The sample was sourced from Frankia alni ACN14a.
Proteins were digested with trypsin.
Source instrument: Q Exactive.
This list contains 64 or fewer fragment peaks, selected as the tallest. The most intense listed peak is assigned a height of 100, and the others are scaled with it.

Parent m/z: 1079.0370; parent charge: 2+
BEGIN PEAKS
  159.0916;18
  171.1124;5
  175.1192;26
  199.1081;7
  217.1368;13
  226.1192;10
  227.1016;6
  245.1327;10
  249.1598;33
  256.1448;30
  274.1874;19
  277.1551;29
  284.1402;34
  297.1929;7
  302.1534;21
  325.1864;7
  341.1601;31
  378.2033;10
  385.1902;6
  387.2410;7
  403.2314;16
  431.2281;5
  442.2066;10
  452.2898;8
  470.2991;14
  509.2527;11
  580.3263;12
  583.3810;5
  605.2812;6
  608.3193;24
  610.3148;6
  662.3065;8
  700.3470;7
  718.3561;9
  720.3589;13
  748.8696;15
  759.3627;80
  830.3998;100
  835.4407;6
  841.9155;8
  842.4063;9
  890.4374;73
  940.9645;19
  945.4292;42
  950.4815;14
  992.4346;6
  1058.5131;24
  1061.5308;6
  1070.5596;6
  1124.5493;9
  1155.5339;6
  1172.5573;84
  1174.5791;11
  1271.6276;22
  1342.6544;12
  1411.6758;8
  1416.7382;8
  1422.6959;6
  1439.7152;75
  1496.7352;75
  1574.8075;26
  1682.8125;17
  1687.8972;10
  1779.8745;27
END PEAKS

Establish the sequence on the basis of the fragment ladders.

The neutral mass calculated from the precursor m/z 1079.0370 and charge 2+ is 2156.059 Da.

Reading the y ions from the C-terminus, with water plus a proton (19.018) as the start:
y1 175.1192: +156.1014 = R
y2 274.1874: +99.0682 = V
y3 403.2314: +129.0440 = E
y? 662.3065: +259.0751 = a stretch that the mass alone does not identify
y? 759.3627: +97.0562 = P
y? 830.3998: +71.0371 = A
y? 945.4292: +115.0294 = D
y? 1058.5131: +113.0839 = L/I
y? 1172.5573: +114.0442 = N
y? 1271.6276: +99.0703 = V
y? 1342.6544: +71.0268 = A
y? 1439.7152: +97.0608 = P
y? 1496.7352: +57.0200 = G
y? 1682.8125: +186.0773 = W
y? 1779.8745: +97.0620 = P
From the end of the y ladder to the whole peptide (MH+): 377.19 = a stretch that the mass alone does not identify

b ions, from the N-terminus, starting at a proton (1.007):
b2 277.1551: +276.1478 = a mass that would fit L/I + Y
b3 378.2033: +101.0482 = T
b? 718.3561: +340.1528 = a stretch that the mass alone does not identify

Partial sequence: [276.1478]TPWGPAVNLDAP[259.0751]EVR. Each L may be isoleucine.

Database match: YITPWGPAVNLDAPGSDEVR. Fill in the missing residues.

YI accounts for the 276.1478 gap (calc. 276.147).
GSD accounts for the 259.0751 gap (calc. 259.080).
Calculated mass 2156.054 Da; observed 2156.059 Da.

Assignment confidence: firm
Marked peaks: immonium W 159.0916 | int AV 171.1124 | y1 175.1192 | int TP 199.1081 | int GPA 226.1192 | a2 249.1598 | int PW-CO 256.1448 | y2 274.1874 | b2 277.1551 | int PW 284.1402 | int GPAV 325.1864 | int PWG 341.1601 | b3 378.2033 | int TPW 385.1902 | y3 403.2314 | int TPWG 442.2066 | int PWGPA 509.2527 | int PWGPAV 608.3193 | y6 662.3065 | b6-H2O 700.3470 | b6 718.3561 | y14²⁺ 720.3589 | y15²⁺ 748.8696 | y7 759.3627 | y8 830.3998 | y16²⁺ 841.9155 | y17²⁺ 890.4374 | y18²⁺ 940.9645 | y9 945.4292 | y10 1058.5131 | y11-NH3 1155.5339 | y11 1172.5573 | y12 1271.6276 | y13 1342.6544 | y14-NH3 1422.6959 | y14 1439.7152 | y15 1496.7352 | y16 1682.8125 | y17 1779.8745